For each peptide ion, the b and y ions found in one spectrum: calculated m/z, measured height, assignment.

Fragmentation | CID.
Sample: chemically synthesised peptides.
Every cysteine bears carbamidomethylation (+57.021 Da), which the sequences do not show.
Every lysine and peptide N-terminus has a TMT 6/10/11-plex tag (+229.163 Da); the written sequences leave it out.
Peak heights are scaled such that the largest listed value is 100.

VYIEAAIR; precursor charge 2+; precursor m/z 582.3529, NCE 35
175.1190 14 y1
288.2030 2 y2
329.2386 35 b1
359.2401 3 y3
430.2773 90 y4
492.3019 25 b2
559.3198 27 y5
605.3860 18 b3
672.4039 15 y6
734.4286 100 b4
805.4657 35 b5
835.4672 88 y7
876.5028 80 b6
989.5869 33 b7

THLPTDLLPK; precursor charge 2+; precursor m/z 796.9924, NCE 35
331.2179 8 b1
376.2757 8 y1
447.7478 2 b6^2
468.2768 36 b2
473.3285 100 y2
504.2898 2 b7^2
506.8156 1 y7^2
563.3577 4 y8^2
581.3608 81 b3
586.4125 13 y3
609.3582 1 b9^2
631.8871 5 y9^2
678.4136 3 b4
699.4966 41 y4
779.4613 5 b5
814.5236 3 y5
894.4882 46 b6
915.5712 2 y6
1007.5723 10 b7
1012.6240 97 y7
1120.6564 41 b8
1125.7081 10 y8
1217.7091 2 b9
1262.7670 7 y9

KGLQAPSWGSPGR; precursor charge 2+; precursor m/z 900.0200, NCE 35
329.1932 14 y3
330.1666 2 y6^2
416.2252 7 y4
457.7276 2 y9^2
473.2467 22 y5
527.3447 3 b6^2
570.8607 10 b7^2
578.2989 1 y11^2
587.4281 63 b1
606.8096 2 y12^2
644.4496 21 b2
659.3260 19 y6
663.9003 7 b8^2
692.4111 23 b9^2
735.9271 34 b10^2
746.3580 13 y7
757.5336 38 b3
784.4535 10 b11^2
812.9642 26 b12^2
843.4108 83 y8
885.5922 90 b4
914.4479 46 y9
956.6293 84 b5
1042.5065 25 y10
1053.6821 6 b6
1140.7141 15 b7
1155.5906 14 y11
1212.6119 100 y12
1326.7935 23 b8
1383.8149 13 b9
1470.8469 42 b10
1567.8997 3 b11
1624.9211 27 b12

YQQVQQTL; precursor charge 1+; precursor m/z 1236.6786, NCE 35
393.2336 7 b1
521.2921 21 b2
649.3507 62 b3
748.4191 76 b4
844.4523 3 y7
876.4777 71 b5
1004.5363 100 b6
1105.5840 80 b7

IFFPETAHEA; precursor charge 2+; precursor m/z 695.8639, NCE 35
343.2543 3 b1
356.1565 9 y3
427.1936 2 y4
490.3227 3 b2
528.2413 4 y5
586.8187 45 b8^2
637.3911 24 b3
651.3400 100 b9^2
754.3366 6 y7
863.4865 12 b5
901.4050 2 y8
964.5341 9 b6
1035.5713 49 b7
1048.4734 5 y9
1172.6301 2 b8

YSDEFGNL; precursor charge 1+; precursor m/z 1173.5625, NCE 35
393.2336 10 b1
480.2656 9 b2
595.2925 100 b3
724.3351 67 b4
871.4035 51 b5
928.4250 34 b6
1042.4679 81 b7

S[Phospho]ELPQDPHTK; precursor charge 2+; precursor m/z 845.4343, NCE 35
376.2757 2 y1
397.1686 2 b1
477.3234 5 y2
526.2112 2 b2
639.2952 16 b3
657.8000 5 b9^2
711.4351 100 y4
826.4620 2 y5
864.4066 2 b5
979.4335 68 b6
1051.5734 20 y7
1164.6575 5 y8
1293.7001 1 y9

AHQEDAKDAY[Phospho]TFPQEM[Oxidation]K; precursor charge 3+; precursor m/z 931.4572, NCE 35
301.2073 3 b1
376.2757 5 y1
438.2662 2 b2
439.2362 2 y5^2
441.2194 1 b6^2
523.3112 3 y2
566.3248 2 b3
619.8483 11 b7^2
652.3537 3 y3
677.3618 54 b8^2
684.8090 1 y8^2
695.3674 4 b4
712.8804 10 b9^2
720.3276 1 y9^2
777.8411 2 y10^2
780.4123 6 y4
810.3943 24 b5
834.3952 10 b10^2
877.4651 100 y5
881.4315 5 b6
884.9190 8 b11^2
956.4700 2 y11^2
958.4532 20 b12^2
991.9886 27 y12^2
1006.9796 2 b13^2
1024.5334 5 y6
1049.5021 4 y13^2
1071.0089 5 b14^2
1125.5812 4 y7
1135.5302 7 b15^2
1178.0526 2 y15^2
1209.0479 2 b16^2
1238.6893 5 b7
1246.5822 4 y16^2
1353.7163 1 b8
1368.6108 3 y8
1439.6479 10 y9
1554.6749 2 y10

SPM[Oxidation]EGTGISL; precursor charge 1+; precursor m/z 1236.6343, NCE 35
547.3086 1 y6
561.2904 4 b3
676.3512 2 y7
690.3330 26 b4
747.3544 8 b5
823.3866 2 y8
848.4022 18 b6
905.4236 27 b7
920.4393 73 y9
1018.5077 100 b8
1105.5397 43 b9

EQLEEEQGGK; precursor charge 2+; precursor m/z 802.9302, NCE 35
359.2128 45 b1
376.2757 23 y1
433.2972 22 y2
487.2714 66 b2
490.3187 56 y3
600.3555 66 b3
618.3773 64 y4
623.8275 3 y9^2
729.3980 100 b4
747.4199 68 y5
858.4406 93 b5
876.4624 76 y6
987.4832 95 b6
1005.5050 64 y7
1115.5417 47 b7
1118.5891 52 y8
1172.5632 15 b8
1229.5847 44 b9
1246.6477 32 y9